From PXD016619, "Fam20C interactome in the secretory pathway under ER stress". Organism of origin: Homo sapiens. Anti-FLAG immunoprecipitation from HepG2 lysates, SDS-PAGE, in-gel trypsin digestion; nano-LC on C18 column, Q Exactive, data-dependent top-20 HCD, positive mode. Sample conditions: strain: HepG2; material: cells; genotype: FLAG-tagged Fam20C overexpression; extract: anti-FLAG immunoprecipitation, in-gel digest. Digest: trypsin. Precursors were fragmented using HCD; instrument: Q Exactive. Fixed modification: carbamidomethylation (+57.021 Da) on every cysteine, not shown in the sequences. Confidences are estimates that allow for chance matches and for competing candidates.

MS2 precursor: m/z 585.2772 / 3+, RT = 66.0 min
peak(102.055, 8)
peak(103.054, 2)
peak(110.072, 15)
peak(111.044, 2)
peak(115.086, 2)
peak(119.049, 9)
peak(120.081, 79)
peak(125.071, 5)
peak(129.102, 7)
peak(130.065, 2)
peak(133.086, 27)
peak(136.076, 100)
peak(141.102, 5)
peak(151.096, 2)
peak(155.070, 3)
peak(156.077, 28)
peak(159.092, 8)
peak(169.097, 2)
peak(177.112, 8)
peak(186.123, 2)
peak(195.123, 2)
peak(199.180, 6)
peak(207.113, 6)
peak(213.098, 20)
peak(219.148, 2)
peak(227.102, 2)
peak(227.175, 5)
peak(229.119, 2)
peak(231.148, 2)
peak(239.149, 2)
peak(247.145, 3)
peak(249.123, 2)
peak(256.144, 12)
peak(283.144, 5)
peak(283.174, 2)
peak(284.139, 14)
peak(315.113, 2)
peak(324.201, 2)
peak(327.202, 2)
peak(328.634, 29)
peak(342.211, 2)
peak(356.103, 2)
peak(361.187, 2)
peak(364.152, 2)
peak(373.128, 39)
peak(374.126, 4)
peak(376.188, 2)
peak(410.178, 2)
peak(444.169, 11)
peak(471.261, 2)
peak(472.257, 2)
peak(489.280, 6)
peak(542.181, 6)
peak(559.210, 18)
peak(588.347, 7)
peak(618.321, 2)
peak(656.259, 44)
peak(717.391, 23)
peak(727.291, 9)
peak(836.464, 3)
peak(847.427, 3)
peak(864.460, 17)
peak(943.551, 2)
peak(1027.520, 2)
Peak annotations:
ion	m/z
y1 +H	156.077
y2 +G	213.098
y3 +C	373.128
y4 +W	559.210
y5 +P	656.259
y5^2	328.634
y6 +A	727.291
y6^2	364.152
b3 +KNV	342.211
b4 +F	489.280
b5 +V	588.347
b6 +E	717.391
b7 +F	864.460
b8 +Y	1027.520
b3-18	324.201
b4-17	472.257
b7-17	847.427
a7	836.464
internal-AP-28	141.102
internal-AP	169.097
internal-VF-28	219.148
internal-VE	229.119
internal-VF	247.145
internal-PW-28	256.144
internal-PW	284.139
internal-NVF	361.187
internal-FVE	376.188
internal-PWC	444.169
Imm-E	102.055
Imm-H	110.072
Imm-F	120.081
Imm-Y	136.076
Imm-W	159.092
Possible peptides:
- KNVFVEFYAPWCGH	0.99
Molecular formula: C84H112N20O20S; Mass error: +0.9 ppm; Explained intensity: 80%; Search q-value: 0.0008; From protein: Protein disulfide-isomerase (P4HB, P07237); Measured neutral mass: 1752.810 Da; Specificity: one end was not made by the enzyme; Residues the ladder does not order: K1-V3